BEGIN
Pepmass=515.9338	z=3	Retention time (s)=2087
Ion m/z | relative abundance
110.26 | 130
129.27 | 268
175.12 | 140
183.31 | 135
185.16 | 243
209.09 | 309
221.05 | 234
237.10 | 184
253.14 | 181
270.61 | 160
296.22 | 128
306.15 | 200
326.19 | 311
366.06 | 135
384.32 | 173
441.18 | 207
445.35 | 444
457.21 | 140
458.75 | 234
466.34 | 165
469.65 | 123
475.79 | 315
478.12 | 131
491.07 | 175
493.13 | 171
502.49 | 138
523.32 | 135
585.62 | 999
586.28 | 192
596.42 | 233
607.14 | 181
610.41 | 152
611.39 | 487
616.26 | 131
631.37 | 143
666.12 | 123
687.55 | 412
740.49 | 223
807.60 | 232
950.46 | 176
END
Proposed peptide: LVHDMPLEAVHER, 0.99
Mods: none
Monoisotopic mass: 1544.7769 Da
Matched intensity: 30%
Backbone bonds with an ion: 6 of 12
Taxon: Methylorubrum extorquens
Peak assignments: [(611.39, "y5"), (445.35, "y11+++"), (475.79, "y8++"), (185.16, "a2"), (596.42, "b5"), (740.49, "y6"), (441.18, "y3"), (950.46, "y8"), (175.12, "y1"), (523.32, "y4-NH3"), (110.26, "Imm-H")]

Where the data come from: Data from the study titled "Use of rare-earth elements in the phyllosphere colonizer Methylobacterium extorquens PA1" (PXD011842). In terms of species, the sample is from Methylorubrum extorquens PA1. Cleaved with trypsin. MS instrument: Orbitrap Fusion | fragmentation: HCD. Expect fragment mass errors of up to 0.5 m/z.